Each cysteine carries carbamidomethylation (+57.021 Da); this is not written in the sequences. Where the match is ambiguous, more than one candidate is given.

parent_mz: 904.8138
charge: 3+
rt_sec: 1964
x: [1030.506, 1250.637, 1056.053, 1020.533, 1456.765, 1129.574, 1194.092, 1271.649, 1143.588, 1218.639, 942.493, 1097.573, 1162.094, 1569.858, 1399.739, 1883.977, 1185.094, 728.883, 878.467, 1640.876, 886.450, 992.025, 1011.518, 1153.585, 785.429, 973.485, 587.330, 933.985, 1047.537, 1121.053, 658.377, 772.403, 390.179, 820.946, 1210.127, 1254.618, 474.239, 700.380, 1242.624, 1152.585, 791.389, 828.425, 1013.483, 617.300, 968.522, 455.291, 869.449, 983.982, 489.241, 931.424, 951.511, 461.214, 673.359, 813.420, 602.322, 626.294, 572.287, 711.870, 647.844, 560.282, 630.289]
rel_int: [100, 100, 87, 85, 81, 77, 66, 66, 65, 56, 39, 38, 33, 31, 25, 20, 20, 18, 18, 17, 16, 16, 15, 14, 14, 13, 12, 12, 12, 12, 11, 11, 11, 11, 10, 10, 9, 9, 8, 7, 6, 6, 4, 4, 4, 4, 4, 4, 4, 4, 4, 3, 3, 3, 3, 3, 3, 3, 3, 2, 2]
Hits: {"IVLEM(+15.99)AGVENALGKQLGSNNALNNAR": "secure, 99%"}
Precursor error: +6.3 ppm
Backbone bonds with an ion: 19 of 25
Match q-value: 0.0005
Neutral mass: 2711.420 Da
Explained peaks: 1030.506 [y10] | 1250.637 [y24(2+)] | 1056.053 [y21(2+)] | 1020.533 [y20(2+)] | 1456.765 [y14] | 1129.574 [y22(2+)] | 1194.092 [y23(2+)] | 1271.649 [y12] | 1143.588 [b11] | 1218.639 [y24-CH4SO(2+)] | 942.493 [y18(2+)] | 1097.573 [y22-CH4SO(2+)] | 1162.094 [y23-CH4SO(2+)] | 1569.858 [b15] | 1399.739 [y13] | 1883.977 [y18] | 1185.094 [y23-H2O(2+)] | 728.883 [y14(2+)] | 1640.876 [y16] | 886.450 [y8] | 992.025 [y19(2+)] | 1011.518 [y20-H2O(2+)] | 785.429 [b15(2+)] | 973.485 [y9] | 587.330 [y5] | 933.985 [y18-NH3(2+)] | 1047.537 [y21-NH3(2+)] | 1121.053 [y22-NH3(2+)] | 772.403 [y7] | 820.946 [y16(2+)] | 1254.618 [y12-NH3] | 474.239 [y4] | 700.380 [y13(2+)] | 1013.483 [y10-NH3] | 455.291 [b4] | 869.449 [y17-NH3(2+)] | 489.241 [internal VLEM(+15.99)] | 673.359 [b6] | 602.322 [b5]

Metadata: Organism of origin: Arabidopsis thaliana. Conditions of this sample: material: rosette leaf, StrepTactin affinity eluate. enzyme=trypsin. Tandem mass spectra were obtained on Q Exactive.